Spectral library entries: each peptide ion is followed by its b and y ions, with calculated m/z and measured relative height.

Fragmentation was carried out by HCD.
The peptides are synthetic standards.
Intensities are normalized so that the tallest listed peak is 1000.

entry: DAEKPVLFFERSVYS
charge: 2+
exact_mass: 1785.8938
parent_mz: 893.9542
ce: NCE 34
peakList:
  - peak_mz: 106.050
    abundance: 42
    ion: "y1+"
  - peak_mz: 187.071
    abundance: 256
    ion: "b2+"
  - peak_mz: 269.113
    abundance: 52
    ion: "y2+"
  - peak_mz: 316.114
    abundance: 139
    ion: "b3+"
  - peak_mz: 611.315
    abundance: 95
    ion: "y5+"
  - peak_mz: 640.330
    abundance: 50
    ion: "b6+"
  - peak_mz: 710.367
    abundance: 50
    ion: "b12++"
  - peak_mz: 736.401
    abundance: 58
    ion: "y12++"
  - peak_mz: 887.426
    abundance: 187
    ion: "y7+"
  - peak_mz: 1034.494
    abundance: 266
    ion: "y8+"
  - peak_mz: 1147.578
    abundance: 212
    ion: "y9+"
  - peak_mz: 1246.647
    abundance: 127
    ion: "y10+"
  - peak_mz: 1343.699
    abundance: 1000
    ion: "y11+"

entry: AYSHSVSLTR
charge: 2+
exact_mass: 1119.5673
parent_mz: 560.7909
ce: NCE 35
peakList:
  - peak_mz: 175.119
    abundance: 132
    ion: "y1+"
  - peak_mz: 235.108
    abundance: 136
    ion: "b2+"
  - peak_mz: 276.167
    abundance: 33
    ion: "y2+"
  - peak_mz: 322.140
    abundance: 24
    ion: "b3+"
  - peak_mz: 389.251
    abundance: 34
    ion: "y3+"
  - peak_mz: 400.225
    abundance: 392
    ion: "y7++"
  - peak_mz: 443.741
    abundance: 270
    ion: "y8++"
  - peak_mz: 459.199
    abundance: 36
    ion: "b4+"
  - peak_mz: 476.283
    abundance: 201
    ion: "y4+"
  - peak_mz: 525.272
    abundance: 93
    ion: "y9++"
  - peak_mz: 546.231
    abundance: 46
    ion: "b5+"
  - peak_mz: 575.351
    abundance: 301
    ion: "y5+"
  - peak_mz: 662.383
    abundance: 1000
    ion: "y6+"
  - peak_mz: 732.331
    abundance: 12
    ion: "b7+"
  - peak_mz: 799.442
    abundance: 229
    ion: "y7+"
  - peak_mz: 845.415
    abundance: 3
    ion: "b8+"
  - peak_mz: 886.474
    abundance: 398
    ion: "y8+"
  - peak_mz: 1049.537
    abundance: 14
    ion: "y9+"

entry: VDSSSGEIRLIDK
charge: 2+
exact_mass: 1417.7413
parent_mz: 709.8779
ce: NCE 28
peakList:
  - peak_mz: 147.113
    abundance: 199
    ion: "y1+"
  - peak_mz: 215.103
    abundance: 216
    ion: "b2+"
  - peak_mz: 262.140
    abundance: 269
    ion: "y2+"
  - peak_mz: 302.135
    abundance: 88
    ion: "b3+"
  - peak_mz: 375.224
    abundance: 69
    ion: "y3+"
  - peak_mz: 515.798
    abundance: 25
    ion: "y9++"
  - peak_mz: 522.770
    abundance: 44
    ion: "b10++"
  - peak_mz: 559.314
    abundance: 102
    ion: "y10++"
  - peak_mz: 602.830
    abundance: 1000
    ion: "y11++"
  - peak_mz: 644.409
    abundance: 80
    ion: "y5+"
  - peak_mz: 660.344
    abundance: 362
    ion: "y12++"
  - peak_mz: 662.263
    abundance: 34
    ion: "b7+"
  - peak_mz: 757.493
    abundance: 113
    ion: "y6+"
  - peak_mz: 886.536
    abundance: 26
    ion: "y7+"
  - peak_mz: 931.448
    abundance: 43
    ion: "b9+"
  - peak_mz: 943.557
    abundance: 202
    ion: "y8+"
  - peak_mz: 1030.589
    abundance: 195
    ion: "y9+"
  - peak_mz: 1044.532
    abundance: 52
    ion: "b10+"
  - peak_mz: 1117.621
    abundance: 118
    ion: "y10+"
  - peak_mz: 1157.616
    abundance: 212
    ion: "b11+"
  - peak_mz: 1204.653
    abundance: 174
    ion: "y11+"
  - peak_mz: 1272.643
    abundance: 194
    ion: "b12+"
  - peak_mz: 1319.680
    abundance: 81
    ion: "y12+"

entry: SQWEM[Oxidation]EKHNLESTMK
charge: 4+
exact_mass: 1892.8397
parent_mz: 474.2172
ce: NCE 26
peakList:
  - peak_mz: 147.113
    abundance: 212
    ion: "y1+"
  - peak_mz: 216.098
    abundance: 316
    ion: "b2+"
  - peak_mz: 278.153
    abundance: 24
    ion: "y2+"
  - peak_mz: 379.201
    abundance: 16
    ion: "y3+"
  - peak_mz: 455.216
    abundance: 58
    ion: "y11+++"
  - peak_mz: 466.233
    abundance: 177
    ion: "y4+"
  - peak_mz: 480.234
    abundance: 21
    ion: "y8++"
  - peak_mz: 498.231
    abundance: 65
    ion: "y12+++"
  - peak_mz: 544.282
    abundance: 23
    ion: "y9++"
  - peak_mz: 560.257
    abundance: 1000
    ion: "y13+++"
  - peak_mz: 593.751
    abundance: 46
    ion: "b9++"
  - peak_mz: 595.276
    abundance: 198
    ion: "y5+"
  - peak_mz: 602.943
    abundance: 47
    ion: "y14+++"
  - peak_mz: 682.321
    abundance: 155
    ion: "y11++"
  - peak_mz: 708.360
    abundance: 49
    ion: "y6+"
  - peak_mz: 746.842
    abundance: 146
    ion: "y12++"
  - peak_mz: 822.403
    abundance: 22
    ion: "y7+"

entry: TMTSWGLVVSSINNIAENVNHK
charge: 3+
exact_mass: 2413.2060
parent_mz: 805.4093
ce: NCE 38
peakList:
  - peak_mz: 147.113
    abundance: 203
    ion: "y1+"
  - peak_mz: 233.095
    abundance: 896
    ion: "b2+"
  - peak_mz: 284.172
    abundance: 358
    ion: "y2+"
  - peak_mz: 334.143
    abundance: 380
    ion: "b3+"
  - peak_mz: 398.215
    abundance: 591
    ion: "y3+"
  - peak_mz: 497.283
    abundance: 186
    ion: "y4+"
  - peak_mz: 611.326
    abundance: 374
    ion: "y5+"
  - peak_mz: 740.369
    abundance: 339
    ion: "y6+"
  - peak_mz: 811.406
    abundance: 1000
    ion: "y7+"
  - peak_mz: 876.428
    abundance: 114
    ion: "b8+"
  - peak_mz: 924.490
    abundance: 220
    ion: "y8+"
  - peak_mz: 1038.533
    abundance: 194
    ion: "y9+"
  - peak_mz: 1152.576
    abundance: 506
    ion: "y10+"
  - peak_mz: 1265.660
    abundance: 124
    ion: "y11+"
  - peak_mz: 1352.692
    abundance: 157
    ion: "y12+"
  - peak_mz: 1439.724
    abundance: 463
    ion: "y13+"
  - peak_mz: 1538.792
    abundance: 118
    ion: "y14+"

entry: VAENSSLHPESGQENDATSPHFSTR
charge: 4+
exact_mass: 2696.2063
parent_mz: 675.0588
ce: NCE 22
peakList:
  - peak_mz: 171.113
    abundance: 513
    ion: "b2+"
  - peak_mz: 175.119
    abundance: 20
    ion: "y1+"
  - peak_mz: 300.155
    abundance: 138
    ion: "b3+"
  - peak_mz: 372.693
    abundance: 36
    ion: "y6++"
  - peak_mz: 414.198
    abundance: 46
    ion: "b4+"
  - peak_mz: 416.209
    abundance: 37
    ion: "y7++"
  - peak_mz: 419.706
    abundance: 17
    ion: "b8++"
  - peak_mz: 466.733
    abundance: 35
    ion: "y8++"
  - peak_mz: 497.227
    abundance: 23
    ion: "y13+++"
  - peak_mz: 501.230
    abundance: 20
    ion: "b5+"
  - peak_mz: 502.251
    abundance: 89
    ion: "y9++"
  - peak_mz: 588.259
    abundance: 25
    ion: "y16+++"
  - peak_mz: 588.262
    abundance: 25
    ion: "b6+"
  - peak_mz: 616.786
    abundance: 58
    ion: "y11++"
  - peak_mz: 666.296
    abundance: 254
    ion: "y18+++"
  - peak_mz: 681.308
    abundance: 60
    ion: "y12++"
  - peak_mz: 703.991
    abundance: 39
    ion: "y19+++"
  - peak_mz: 733.002
    abundance: 110
    ion: "y20+++"
  - peak_mz: 733.331
    abundance: 192
    ion: "b14++"
  - peak_mz: 744.379
    abundance: 73
    ion: "y6+"
  - peak_mz: 762.012
    abundance: 234
    ion: "y21+++"
  - peak_mz: 790.353
    abundance: 30
    ion: "b15++"
  - peak_mz: 800.027
    abundance: 394
    ion: "y22+++"
  - peak_mz: 838.405
    abundance: 73
    ion: "b8+"
  - peak_mz: 843.041
    abundance: 1000
    ion: "y23+++"
  - peak_mz: 866.720
    abundance: 455
    ion: "y24+++"
  - peak_mz: 930.411
    abundance: 84
    ion: "y17++"

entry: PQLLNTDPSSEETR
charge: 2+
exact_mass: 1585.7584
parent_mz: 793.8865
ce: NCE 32
peakList:
  - peak_mz: 175.119
    abundance: 222
    ion: "y1+"
  - peak_mz: 226.119
    abundance: 876
    ion: "b2+"
  - peak_mz: 276.167
    abundance: 99
    ion: "y2+"
  - peak_mz: 339.203
    abundance: 558
    ion: "b3+"
  - peak_mz: 452.287
    abundance: 69
    ion: "b4+"
  - peak_mz: 782.404
    abundance: 117
    ion: "b7+"
  - peak_mz: 805.369
    abundance: 1000
    ion: "y7+"
  - peak_mz: 920.396
    abundance: 145
    ion: "y8+"
  - peak_mz: 1021.443
    abundance: 176
    ion: "y9+"
  - peak_mz: 1135.486
    abundance: 284
    ion: "y10+"
  - peak_mz: 1248.570
    abundance: 240
    ion: "y11+"
  - peak_mz: 1361.654
    abundance: 220
    ion: "y12+"

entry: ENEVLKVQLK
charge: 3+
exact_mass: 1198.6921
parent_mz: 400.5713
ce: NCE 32
peakList:
  - peak_mz: 147.113
    abundance: 407
    ion: "y1+"
  - peak_mz: 244.093
    abundance: 138
    ion: "b2+"
  - peak_mz: 244.166
    abundance: 22
    ion: "y4++"
  - peak_mz: 260.197
    abundance: 373
    ion: "y2+"
  - peak_mz: 308.213
    abundance: 318
    ion: "y5++"
  - peak_mz: 364.755
    abundance: 578
    ion: "y6++"
  - peak_mz: 373.135
    abundance: 27
    ion: "b3+"
  - peak_mz: 388.255
    abundance: 196
    ion: "y3+"
  - peak_mz: 414.289
    abundance: 133
    ion: "y7++"
  - peak_mz: 478.811
    abundance: 68
    ion: "y8++"
  - peak_mz: 487.324
    abundance: 1000
    ion: "y4+"
  - peak_mz: 535.832
    abundance: 31
    ion: "y9++"
  - peak_mz: 615.419
    abundance: 584
    ion: "y5+"
  - peak_mz: 728.503
    abundance: 233
    ion: "y6+"
  - peak_mz: 827.571
    abundance: 48
    ion: "y7+"

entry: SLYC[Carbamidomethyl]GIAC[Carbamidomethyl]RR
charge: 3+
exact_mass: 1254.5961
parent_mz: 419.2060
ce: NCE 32
peakList:
  - peak_mz: 175.119
    abundance: 179
    ion: "y1+"
  - peak_mz: 201.123
    abundance: 86
    ion: "b2+"
  - peak_mz: 281.648
    abundance: 16
    ion: "y4++"
  - peak_mz: 331.220
    abundance: 10
    ion: "y2+"
  - peak_mz: 366.700
    abundance: 153
    ion: "y6++"
  - peak_mz: 446.716
    abundance: 403
    ion: "y7++"
  - peak_mz: 491.251
    abundance: 12
    ion: "y3+"
  - peak_mz: 528.247
    abundance: 1000
    ion: "y8++"
  - peak_mz: 562.288
    abundance: 25
    ion: "y4+"
  - peak_mz: 584.789
    abundance: 60
    ion: "y9++"
  - peak_mz: 732.393
    abundance: 19
    ion: "y6+"

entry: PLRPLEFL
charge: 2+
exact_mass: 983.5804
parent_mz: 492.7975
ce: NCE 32
peakList:
  - peak_mz: 132.102
    abundance: 321
    ion: "y1+"
  - peak_mz: 211.144
    abundance: 61
    ion: "b2+"
  - peak_mz: 232.653
    abundance: 8
    ion: "b4++"
  - peak_mz: 279.170
    abundance: 308
    ion: "y2+"
  - peak_mz: 289.195
    abundance: 74
    ion: "b5++"
  - peak_mz: 353.716
    abundance: 352
    ion: "b6++"
  - peak_mz: 367.245
    abundance: 211
    ion: "b3+"
  - peak_mz: 408.213
    abundance: 3
    ion: "y3+"
  - peak_mz: 427.250
    abundance: 80
    ion: "b7++"
  - peak_mz: 464.298
    abundance: 11
    ion: "b4+"
  - peak_mz: 521.297
    abundance: 1
    ion: "y4+"
  - peak_mz: 577.382
    abundance: 137
    ion: "b5+"
  - peak_mz: 618.350
    abundance: 17
    ion: "y5+"
  - peak_mz: 706.425
    abundance: 1000
    ion: "b6+"
  - peak_mz: 774.451
    abundance: 86
    ion: "y6+"
  - peak_mz: 853.493
    abundance: 206
    ion: "b7+"
  - peak_mz: 887.535
    abundance: 94
    ion: "y7+"